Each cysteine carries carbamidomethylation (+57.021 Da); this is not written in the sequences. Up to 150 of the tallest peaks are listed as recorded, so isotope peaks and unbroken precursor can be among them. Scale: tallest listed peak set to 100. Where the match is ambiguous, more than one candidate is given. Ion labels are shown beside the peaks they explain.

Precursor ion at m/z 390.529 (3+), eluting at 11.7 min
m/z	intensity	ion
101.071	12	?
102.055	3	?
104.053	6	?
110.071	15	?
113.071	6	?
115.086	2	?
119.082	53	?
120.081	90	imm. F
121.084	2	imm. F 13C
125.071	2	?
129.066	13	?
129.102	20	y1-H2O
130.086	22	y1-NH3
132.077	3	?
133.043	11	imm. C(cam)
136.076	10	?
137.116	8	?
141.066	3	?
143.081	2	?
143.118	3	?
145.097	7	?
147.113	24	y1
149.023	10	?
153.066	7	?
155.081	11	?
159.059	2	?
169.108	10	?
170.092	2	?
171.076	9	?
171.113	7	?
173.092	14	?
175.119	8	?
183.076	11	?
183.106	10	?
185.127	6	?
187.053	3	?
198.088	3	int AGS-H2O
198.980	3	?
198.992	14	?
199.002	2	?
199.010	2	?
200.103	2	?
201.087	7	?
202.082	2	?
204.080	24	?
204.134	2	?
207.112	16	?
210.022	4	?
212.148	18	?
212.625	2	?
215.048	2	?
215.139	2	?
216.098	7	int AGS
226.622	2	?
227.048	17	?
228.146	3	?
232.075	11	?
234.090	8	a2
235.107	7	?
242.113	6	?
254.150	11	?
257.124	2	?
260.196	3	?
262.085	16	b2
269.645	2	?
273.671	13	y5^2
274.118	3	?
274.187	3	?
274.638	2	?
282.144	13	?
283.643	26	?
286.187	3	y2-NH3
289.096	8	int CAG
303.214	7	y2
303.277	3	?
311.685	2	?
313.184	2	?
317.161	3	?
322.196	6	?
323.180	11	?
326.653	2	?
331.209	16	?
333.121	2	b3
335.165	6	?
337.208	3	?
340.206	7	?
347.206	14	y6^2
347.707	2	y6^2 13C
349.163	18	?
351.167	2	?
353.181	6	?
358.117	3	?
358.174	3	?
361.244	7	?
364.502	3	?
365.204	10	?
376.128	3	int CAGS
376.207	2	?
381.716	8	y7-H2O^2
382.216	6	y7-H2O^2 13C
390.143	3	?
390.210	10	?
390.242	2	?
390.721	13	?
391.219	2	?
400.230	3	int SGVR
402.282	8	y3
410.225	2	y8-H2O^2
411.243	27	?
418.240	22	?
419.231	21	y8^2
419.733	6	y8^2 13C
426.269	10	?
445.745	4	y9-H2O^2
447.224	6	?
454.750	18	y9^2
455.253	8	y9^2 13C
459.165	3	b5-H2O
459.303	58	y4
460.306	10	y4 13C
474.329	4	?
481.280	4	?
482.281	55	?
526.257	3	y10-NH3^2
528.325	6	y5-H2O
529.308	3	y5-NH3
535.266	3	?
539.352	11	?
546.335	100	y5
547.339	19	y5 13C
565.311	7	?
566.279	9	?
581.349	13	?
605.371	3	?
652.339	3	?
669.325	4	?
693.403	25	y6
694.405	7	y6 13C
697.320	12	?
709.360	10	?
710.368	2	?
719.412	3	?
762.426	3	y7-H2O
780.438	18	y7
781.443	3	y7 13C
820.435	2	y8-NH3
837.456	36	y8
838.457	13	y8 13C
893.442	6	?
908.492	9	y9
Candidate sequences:
- TCAGSFSGVRK [confident]
Modifications: only the fixed ones
Formula: C48H80N16O16S
Calculated monoisotopic mass: 1168.5659 Da
Bonds covered: 9 of 10
Source protein: Tubulin-specific chaperone cofactor E-like protein (TBCEL, Q5QJ74)
Neutral mass: 1168.565 Da
Order not shown by the fragments: T1-C2

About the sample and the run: The biological source of the sample is Homo sapiens. Sample details: strain: HEK293; material: cells; extract: total proteome; method: SILAC labelling; fraction: 13. Enzymatic digestion was performed using trypsin. Acquired with HCD fragmentation.